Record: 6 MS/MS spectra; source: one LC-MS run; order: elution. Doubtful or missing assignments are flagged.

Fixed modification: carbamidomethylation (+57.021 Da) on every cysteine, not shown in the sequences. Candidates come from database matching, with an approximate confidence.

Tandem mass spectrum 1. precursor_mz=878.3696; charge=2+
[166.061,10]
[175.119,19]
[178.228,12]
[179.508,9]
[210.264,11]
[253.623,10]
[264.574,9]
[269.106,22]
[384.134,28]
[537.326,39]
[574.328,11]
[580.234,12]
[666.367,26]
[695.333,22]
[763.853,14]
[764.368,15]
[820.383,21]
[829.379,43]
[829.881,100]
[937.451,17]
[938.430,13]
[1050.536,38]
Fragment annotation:
| m/z | ion |
|---|---|
| 175.119 | y(1) |
| 537.326 | y(4) |
| 666.367 | y(5) |
| 269.106 | b(2) |
| 384.134 | b(3) |
| 764.368 | y(6)-NH3 |
| 937.451 | y(8)-H3PO4 |
| 1050.536 | y(9)-H3PO4 |
| 695.333 | y(12)-H3PO4^2 |
| 763.853 | y(13)-H3PO4^2 |
| 829.379 | precursor-H3PO4^2 |
Candidate sequences:
#1 MHDSHLS[Phospho]SDEPKHR (55%)
#2 MHDSHLSS[Phospho]DEPKHR (40%)
Organism: Mus musculus

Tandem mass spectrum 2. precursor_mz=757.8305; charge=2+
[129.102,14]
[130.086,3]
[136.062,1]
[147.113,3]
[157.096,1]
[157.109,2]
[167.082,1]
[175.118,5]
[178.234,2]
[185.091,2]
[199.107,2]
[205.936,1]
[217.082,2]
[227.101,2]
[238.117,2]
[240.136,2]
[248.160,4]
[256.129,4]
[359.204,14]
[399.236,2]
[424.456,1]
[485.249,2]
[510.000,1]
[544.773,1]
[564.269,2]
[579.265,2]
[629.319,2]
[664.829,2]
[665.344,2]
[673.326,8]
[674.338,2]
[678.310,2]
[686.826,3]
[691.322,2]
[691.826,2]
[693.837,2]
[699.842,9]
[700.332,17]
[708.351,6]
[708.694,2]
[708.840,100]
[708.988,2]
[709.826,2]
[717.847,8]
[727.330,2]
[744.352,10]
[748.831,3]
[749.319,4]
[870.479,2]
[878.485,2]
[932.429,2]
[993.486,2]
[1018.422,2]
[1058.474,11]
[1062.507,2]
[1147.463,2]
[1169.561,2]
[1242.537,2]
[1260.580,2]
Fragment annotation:
| m/z | ion |
|---|---|
| 175.118 | y(1) |
| 359.204 | y(3) |
| 399.236 | b(3) |
| 629.319 | b(5) |
| 744.352 | b(6) |
| 932.429 | b(8) |
| 157.109 | y(1)-H2O |
| 485.249 | y(5)-H3PO4 |
| 673.326 | y(7)-H3PO4 |
| 1260.580 | y(12)-H3PO4 |
| 727.330 | b(6)-NH3 |
| 1058.474 | b(10)-H3PO4 |
| 708.840 | precursor-H3PO4^2 |
| 748.831 | precursor-H2O^2 |
| 749.319 | precursor-NH3^2 |
| 157.096 | int. PS-CO |
| 167.082 | int. PS-H2O |
| 185.091 | int. PS |
| 217.082 | int. DT |
Candidate sequences:
#1 RLETEDTSGS[Phospho]PSR (98%)
Intensity explained: 58%; Organism: Mus musculus

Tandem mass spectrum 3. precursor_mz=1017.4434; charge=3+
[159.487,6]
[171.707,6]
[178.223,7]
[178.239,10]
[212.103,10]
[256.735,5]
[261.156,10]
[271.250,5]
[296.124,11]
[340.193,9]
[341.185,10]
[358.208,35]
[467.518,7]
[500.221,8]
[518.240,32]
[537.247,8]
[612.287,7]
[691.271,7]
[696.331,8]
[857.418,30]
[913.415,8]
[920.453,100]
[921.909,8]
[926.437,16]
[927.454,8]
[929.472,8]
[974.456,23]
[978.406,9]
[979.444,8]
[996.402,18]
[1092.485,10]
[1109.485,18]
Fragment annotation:
| m/z | ion |
|---|---|
| 261.156 | y(2) |
| 358.208 | y(3) |
| 518.240 | y(4) |
| 857.418 | y(7) |
| 1092.485 | y(19)^2 |
| 996.402 | b(10) |
| 1109.485 | b(11) |
| 921.909 | b(18)^2 |
| 341.185 | y(3)-NH3 |
| 926.437 | y(8)-H3PO4 |
| 296.124 | b(3)-H2O |
| 212.103 | int. NP |
| 500.221 | int. PEIC |
| 691.271 | int. PSS[Phospho]PEI |
Candidate sequences:
#1 TPDGGHSSQEIKSETSSNPSS[Phospho]PEICPNK (85%)
Intensity explained: 48%; Organism: Mus musculus

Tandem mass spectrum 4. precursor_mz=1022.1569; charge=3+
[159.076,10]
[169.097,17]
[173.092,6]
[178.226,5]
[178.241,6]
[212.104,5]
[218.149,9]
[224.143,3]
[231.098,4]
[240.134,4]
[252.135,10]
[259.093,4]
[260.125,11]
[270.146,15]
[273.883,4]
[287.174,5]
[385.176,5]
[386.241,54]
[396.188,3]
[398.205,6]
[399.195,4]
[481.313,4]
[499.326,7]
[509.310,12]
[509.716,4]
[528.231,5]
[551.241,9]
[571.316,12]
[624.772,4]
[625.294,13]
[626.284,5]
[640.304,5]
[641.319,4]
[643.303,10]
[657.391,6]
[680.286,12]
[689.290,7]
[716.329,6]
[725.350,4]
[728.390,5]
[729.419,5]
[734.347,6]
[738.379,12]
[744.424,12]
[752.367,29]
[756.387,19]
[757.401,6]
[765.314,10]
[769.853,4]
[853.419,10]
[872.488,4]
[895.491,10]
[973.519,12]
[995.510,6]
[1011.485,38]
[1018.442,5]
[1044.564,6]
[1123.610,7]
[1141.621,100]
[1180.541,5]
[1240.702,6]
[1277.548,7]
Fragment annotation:
| m/z | ion |
|---|---|
| 218.149 | y(2) |
| 386.241 | y(4) |
| 499.326 | y(5) |
| 657.391 | y(7) |
| 744.424 | y(8) |
| 872.488 | y(9) |
| 973.519 | y(10) |
| 1044.564 | y(11) |
| 1141.621 | y(12) |
| 571.316 | y(12)^2 |
| 1240.702 | y(13) |
| 159.076 | b(2) |
| 260.125 | b(3) |
| 1277.548 | b(13) |
| 1123.610 | y(12)-H2O |
| 626.284 | b(7)-H2O |
| 1011.485 | b(11)-H3PO4 |
| 769.853 | b(16)-H3PO4^2 |
| 169.097 | int. PA |
| 173.092 | int. AT |
| 231.098 | int. TE |
| 240.134 | int. PAA |
| 252.135 | int. ATP-H2O |
| 259.093 | int. EE |
| 270.146 | int. ATP |
| 398.205 | int. PATQ |
| 528.231 | int. PATEE |
Candidate sequences:
#1 SATPATDGRAT[Phospho]PATEESTVPATQSSALPAAK (65%)
#2 SATPAT[Phospho]DGRATPATEESTVPATQSSALPAAK (20%)
#3 SAT[Phospho]PATDGRATPATEESTVPATQSSALPAAK (10%)
Organism: Mus musculus

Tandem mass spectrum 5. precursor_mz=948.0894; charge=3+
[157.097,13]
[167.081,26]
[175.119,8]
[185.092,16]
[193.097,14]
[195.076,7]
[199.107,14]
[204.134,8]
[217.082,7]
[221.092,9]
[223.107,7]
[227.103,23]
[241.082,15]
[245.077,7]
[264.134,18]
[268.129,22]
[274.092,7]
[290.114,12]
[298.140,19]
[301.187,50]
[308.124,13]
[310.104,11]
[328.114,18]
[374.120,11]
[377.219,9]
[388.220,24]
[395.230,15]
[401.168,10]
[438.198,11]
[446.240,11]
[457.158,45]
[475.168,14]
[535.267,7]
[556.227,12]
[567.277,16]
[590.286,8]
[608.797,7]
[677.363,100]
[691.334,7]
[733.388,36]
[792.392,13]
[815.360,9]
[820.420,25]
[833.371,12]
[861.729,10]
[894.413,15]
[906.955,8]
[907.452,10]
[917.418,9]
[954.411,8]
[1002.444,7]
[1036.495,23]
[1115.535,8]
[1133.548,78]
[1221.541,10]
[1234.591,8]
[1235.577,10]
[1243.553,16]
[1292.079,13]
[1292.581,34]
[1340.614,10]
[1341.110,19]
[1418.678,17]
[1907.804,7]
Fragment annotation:
| m/z | ion |
|---|---|
| 204.134 | y(2) |
| 301.187 | y(3) |
| 388.220 | y(4) |
| 733.388 | y(7) |
| 820.420 | y(8) |
| 1036.495 | y(10) |
| 1133.548 | y(11) |
| 567.277 | y(11)^2 |
| 1234.591 | y(12) |
| 1418.678 | y(14) |
| 906.955 | y(18)^2 |
| 221.092 | b(2) |
| 308.124 | b(3) |
| 1115.535 | y(11)-H2O |
| 608.797 | y(12)-H2O^2 |
| 290.114 | b(3)-H2O |
| 193.097 | a(2) |
| 395.230 | int. PPLS |
| 401.168 | int. PSES |
| 907.452 | y(18)^2 M+1 |
Candidate sequences:
#1 GYSYFTGSS[Phospho]PPLSPSTPSESPTFSPGK (45%)
#2 GYSY[Phospho]FTGSSPPLSPSTPSESPTFSPGK (15%)
#3 GYSYFT[Phospho]GSSPPLSPSTPSESPTFSPGK (15%)
#4 GYSYFTGS[Phospho]SPPLSPSTPSESPTFSPGK (10%)
Organism: Mus musculus

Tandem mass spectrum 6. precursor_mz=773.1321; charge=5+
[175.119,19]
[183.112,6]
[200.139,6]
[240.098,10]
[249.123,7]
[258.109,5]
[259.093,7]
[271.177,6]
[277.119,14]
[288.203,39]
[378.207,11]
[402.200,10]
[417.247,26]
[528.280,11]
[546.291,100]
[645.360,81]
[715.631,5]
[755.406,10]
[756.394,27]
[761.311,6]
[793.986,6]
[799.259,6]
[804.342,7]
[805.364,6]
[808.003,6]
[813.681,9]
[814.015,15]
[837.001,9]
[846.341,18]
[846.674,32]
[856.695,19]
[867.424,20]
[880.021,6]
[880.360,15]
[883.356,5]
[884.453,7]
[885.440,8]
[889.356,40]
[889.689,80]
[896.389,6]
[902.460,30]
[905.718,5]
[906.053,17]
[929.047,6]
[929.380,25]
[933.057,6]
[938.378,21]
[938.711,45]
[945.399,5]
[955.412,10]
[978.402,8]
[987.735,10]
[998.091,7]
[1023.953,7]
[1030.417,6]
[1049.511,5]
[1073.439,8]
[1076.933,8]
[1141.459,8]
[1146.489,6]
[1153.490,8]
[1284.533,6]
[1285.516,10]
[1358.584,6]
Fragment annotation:
| m/z | ion |
|---|---|
| 175.119 | y(1) |
| 288.203 | y(2) |
| 417.247 | y(3) |
| 546.291 | y(4) |
| 645.360 | y(5) |
| 902.460 | y(7) |
| 402.200 | b(4) |
| 799.259 | b(7) |
| 808.003 | b(20)^3 |
| 846.341 | b(21)^3 |
| 889.356 | b(22)^3 |
| 938.378 | b(23)^3 |
| 1030.417 | b(25)^3 |
| 271.177 | y(2)-NH3 |
| 528.280 | y(4)-H2O |
| 755.406 | y(6)-H2O |
| 756.394 | y(6)-NH3 |
| 378.207 | y(6)-H2O^2 |
| 884.453 | y(7)-H2O |
| 885.440 | y(7)-NH3 |
| 1284.533 | b(22)-H3PO4^2 |
| 200.139 | int. AK |
| 240.098 | int. EQ-H2O |
| 249.123 | int. EF-CO |
| 258.109 | int. EQ |
| 259.093 | int. EE |
| 277.119 | int. EF |
| 846.674 | b(21)^3 M+1 |
| 889.689 | b(22)^3 M+1 |
| 938.711 | b(23)^3 M+1 |
Candidate sequences:
#1 SAKDS[Phospho]DDEEEVVHVDRDHFMDEFFEQVEEIR (85%)
Intensity explained: 69%; Organism: Mus musculus

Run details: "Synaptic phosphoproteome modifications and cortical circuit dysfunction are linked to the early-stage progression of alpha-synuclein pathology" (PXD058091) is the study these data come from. The sample under study is from Mus musculus. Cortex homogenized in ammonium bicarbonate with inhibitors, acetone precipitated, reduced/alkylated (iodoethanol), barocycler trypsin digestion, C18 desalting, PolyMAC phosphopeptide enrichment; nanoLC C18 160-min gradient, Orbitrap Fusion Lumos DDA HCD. Sample details: strain: C57; material: sensorimotor cortex homogenate; treatment: monomeric alpha-synuclein (control); time: 3 months post-injection; extract: phosphopeptide enrichment (PolyMAC). Digested with trypsin. Precursors were fragmented using HCD; instrument: Orbitrap Fusion Lumos.